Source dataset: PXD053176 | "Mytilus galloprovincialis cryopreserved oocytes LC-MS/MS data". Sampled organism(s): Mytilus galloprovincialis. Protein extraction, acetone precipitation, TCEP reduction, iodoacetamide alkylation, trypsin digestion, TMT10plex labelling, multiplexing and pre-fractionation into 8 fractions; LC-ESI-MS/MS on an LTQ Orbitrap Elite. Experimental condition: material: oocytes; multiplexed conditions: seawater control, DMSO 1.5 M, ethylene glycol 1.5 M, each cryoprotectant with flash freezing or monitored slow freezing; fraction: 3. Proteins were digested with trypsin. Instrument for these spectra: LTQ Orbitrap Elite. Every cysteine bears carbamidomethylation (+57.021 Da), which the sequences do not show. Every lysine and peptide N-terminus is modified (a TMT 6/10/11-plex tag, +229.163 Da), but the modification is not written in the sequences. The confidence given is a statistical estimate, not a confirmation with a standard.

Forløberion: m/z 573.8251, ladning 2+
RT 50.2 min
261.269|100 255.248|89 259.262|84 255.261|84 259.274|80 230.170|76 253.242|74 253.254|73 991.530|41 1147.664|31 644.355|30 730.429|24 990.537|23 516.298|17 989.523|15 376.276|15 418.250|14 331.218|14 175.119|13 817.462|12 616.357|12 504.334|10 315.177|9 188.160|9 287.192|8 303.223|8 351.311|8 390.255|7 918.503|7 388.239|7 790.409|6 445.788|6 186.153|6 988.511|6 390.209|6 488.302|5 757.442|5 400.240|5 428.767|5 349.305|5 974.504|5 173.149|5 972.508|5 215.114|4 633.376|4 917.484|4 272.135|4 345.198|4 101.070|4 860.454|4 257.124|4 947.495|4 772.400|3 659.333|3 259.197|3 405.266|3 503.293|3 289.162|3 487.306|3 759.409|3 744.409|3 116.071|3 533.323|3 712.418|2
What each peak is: 175.119 -> y1, 289.162 -> y3, 390.209 -> y4, 503.293 -> y5, 759.409 -> y7, 860.454 -> y8, 287.192 -> b1, 388.239 -> b2, 516.298 -> b3, 644.355 -> b4, 757.442 -> b5, 215.114 -> y2-NH3, 272.135 -> y3-NH3, 259.197 -> a1, 488.302 -> a3, 616.357 -> a4, 101.070 -> Q immonium, 230.170 -> intact tag
Ranking:
* GTQQITGGR (90%)
Calculated mass: 1145.6356 Da; Matched intensity: 18%; Cleavages seen: 7 of 8; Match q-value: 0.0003; From protein: Neuronal cell adhesion molecule (MGAL_10B040741, A0A8B6CBW5); Location: 451-459; Protein's organism: Mytilus galloprovincialis; Order not fixed by the main ion series: none